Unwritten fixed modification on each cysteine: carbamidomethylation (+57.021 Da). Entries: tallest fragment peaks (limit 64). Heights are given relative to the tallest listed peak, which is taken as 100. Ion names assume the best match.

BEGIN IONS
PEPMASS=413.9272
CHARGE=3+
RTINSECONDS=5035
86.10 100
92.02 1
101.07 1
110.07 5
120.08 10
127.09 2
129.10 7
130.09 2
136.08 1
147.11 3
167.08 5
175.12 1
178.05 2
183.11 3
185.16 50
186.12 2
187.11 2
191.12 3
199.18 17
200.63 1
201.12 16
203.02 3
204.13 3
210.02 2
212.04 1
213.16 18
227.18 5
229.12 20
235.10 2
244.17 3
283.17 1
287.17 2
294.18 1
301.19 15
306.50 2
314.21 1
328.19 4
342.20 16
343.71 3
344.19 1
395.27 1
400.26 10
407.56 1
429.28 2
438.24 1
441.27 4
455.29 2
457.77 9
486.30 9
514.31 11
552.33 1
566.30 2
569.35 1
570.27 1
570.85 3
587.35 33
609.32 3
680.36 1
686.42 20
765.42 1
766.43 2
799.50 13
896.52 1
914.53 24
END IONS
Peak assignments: 147.11 = y1 +K; 244.17 = y2 +P; 301.19 = y3 +G; 429.28 = y4 +K; 486.30 = y5 +G; 587.35 = y6 +T; 294.18 = y6++; 686.42 = y7 +V; 343.71 = y7++; 799.50 = y8 +L; 400.26 = y8++; 914.53 = y9 +D; 457.77 = y9++; 514.31 = y10++ +I; 570.85 = y11++ +L; 213.16 = b2 +VL; 441.27 = b4 +ID; 129.10 = y1-H2O; 130.09 = y1-NH3; 283.17 = y3-H2O; 896.52 = y9-H2O; 185.16 = a2; 183.11 = VT-H2O internal; 186.12 = GK internal; 199.18 = LI-CO internal; 201.12 = VT internal; 227.18 = LI internal; 229.12 = ID internal; 287.17 = TGK internal; 314.21 = LVT internal; 328.19 = DLV internal; 342.20 = LID internal; 344.19 = TGKG internal; 86.10 = immonium L/I
Hits:
  VLIDLVTGKGPK | very high
Mods: none
Chemical formula: C57H102N14O16
Monoisotopic mass: 1238.7598 Da
Mass error: -0.0 ppm
Bonds covered: 11 of 11
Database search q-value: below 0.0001
Protein: Caspase recruitment domain-containing protein 18 (CARD18, P57730)
Location: 56-67
Measured neutral mass: 1238.760 Da
Residues the ladder does not order: none

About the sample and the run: Material from Homo sapiens was analysed. enzyme=trypsin. Recorded on Q Exactive HF.